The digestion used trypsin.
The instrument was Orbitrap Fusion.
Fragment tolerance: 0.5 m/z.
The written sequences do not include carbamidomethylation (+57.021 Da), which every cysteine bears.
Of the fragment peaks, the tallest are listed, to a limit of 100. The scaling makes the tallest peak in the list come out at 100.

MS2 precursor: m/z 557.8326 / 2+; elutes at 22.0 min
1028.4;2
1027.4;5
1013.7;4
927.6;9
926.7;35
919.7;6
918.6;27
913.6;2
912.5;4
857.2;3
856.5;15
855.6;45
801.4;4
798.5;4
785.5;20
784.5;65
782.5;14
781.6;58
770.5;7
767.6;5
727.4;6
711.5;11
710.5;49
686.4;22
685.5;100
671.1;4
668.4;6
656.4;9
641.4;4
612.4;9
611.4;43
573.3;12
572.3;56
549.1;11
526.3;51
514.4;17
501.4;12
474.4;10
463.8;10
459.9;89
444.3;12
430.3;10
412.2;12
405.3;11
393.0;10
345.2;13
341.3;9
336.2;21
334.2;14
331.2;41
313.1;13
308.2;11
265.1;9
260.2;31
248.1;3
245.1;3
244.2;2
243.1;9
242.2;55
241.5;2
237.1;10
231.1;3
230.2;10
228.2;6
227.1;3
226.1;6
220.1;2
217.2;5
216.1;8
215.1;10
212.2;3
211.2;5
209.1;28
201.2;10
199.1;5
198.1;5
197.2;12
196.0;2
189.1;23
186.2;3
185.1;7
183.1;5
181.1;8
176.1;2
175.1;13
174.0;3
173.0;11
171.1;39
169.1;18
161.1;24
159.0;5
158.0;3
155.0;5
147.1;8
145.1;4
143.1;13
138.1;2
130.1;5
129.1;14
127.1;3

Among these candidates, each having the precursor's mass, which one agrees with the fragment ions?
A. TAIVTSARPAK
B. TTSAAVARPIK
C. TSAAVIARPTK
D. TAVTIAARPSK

C. Matched b and y ions stand at 4 for A, 5 for B, 17 for C and 6 for D.

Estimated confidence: 0.99
Marked peaks: y1 147.1, y2 248.1, y3 345.2, y4 501.4, y5 572.3, y6 685.5, y7 784.5, y7++ 393.0, y8 855.6, y9 926.7, y9++ 463.8, y10 1013.7, b2 189.1, b3 260.2, b4 331.2, b5 430.3, b8 770.5, y1-H2O 129.1, y2-H2O 230.2, y6-NH3 668.4, y7-NH3 767.6, b2-H2O 171.1, b3-H2O 242.2, b4-H2O 313.1, b5-H2O 412.2, a2 161.1, prec-H2O++ 549.1, y5 M+1 573.3, y6 M+1 686.4, y7 M+1 785.5, y8 M+1 856.5, y9 M+1 927.6